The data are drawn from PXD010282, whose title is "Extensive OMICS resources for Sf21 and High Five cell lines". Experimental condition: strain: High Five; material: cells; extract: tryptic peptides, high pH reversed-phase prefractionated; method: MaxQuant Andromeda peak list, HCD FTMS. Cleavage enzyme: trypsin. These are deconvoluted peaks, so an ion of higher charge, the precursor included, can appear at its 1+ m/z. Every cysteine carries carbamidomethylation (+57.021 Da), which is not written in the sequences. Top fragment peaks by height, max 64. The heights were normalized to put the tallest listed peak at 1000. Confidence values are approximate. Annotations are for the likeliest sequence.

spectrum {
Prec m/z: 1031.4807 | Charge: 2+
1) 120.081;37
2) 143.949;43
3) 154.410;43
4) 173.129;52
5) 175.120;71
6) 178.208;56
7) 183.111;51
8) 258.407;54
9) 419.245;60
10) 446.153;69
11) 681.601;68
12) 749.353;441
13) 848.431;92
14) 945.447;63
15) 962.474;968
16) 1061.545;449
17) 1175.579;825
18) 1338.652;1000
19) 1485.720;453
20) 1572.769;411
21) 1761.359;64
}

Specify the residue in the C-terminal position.
That is arginine (R).

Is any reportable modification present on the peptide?
No reportable modification.

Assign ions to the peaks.
imm(F) = 120.081 | a(2) = 173.129 | y(1) = 175.120 | b(2)-H2O = 183.111 | y(3) = 419.245 | y(7) = 848.431 | y(8)-NH3 = 945.447 | y(8) = 962.474 | y(9) = 1061.545 | y(10) = 1175.579 | y(11) = 1338.652 | y(12) = 1485.720 | y(13) = 1572.769

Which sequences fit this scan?
LSDSSSFYNVNVSNEMLR - 99%

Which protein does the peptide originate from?
TATA element modulatory factor (LOC113498367, A0A7E5W0R4, Trichoplusia ni), residues 403 to 420.

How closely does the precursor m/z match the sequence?
Calculation gives m/z 1031.4809, hence an error of -0.2 ppm.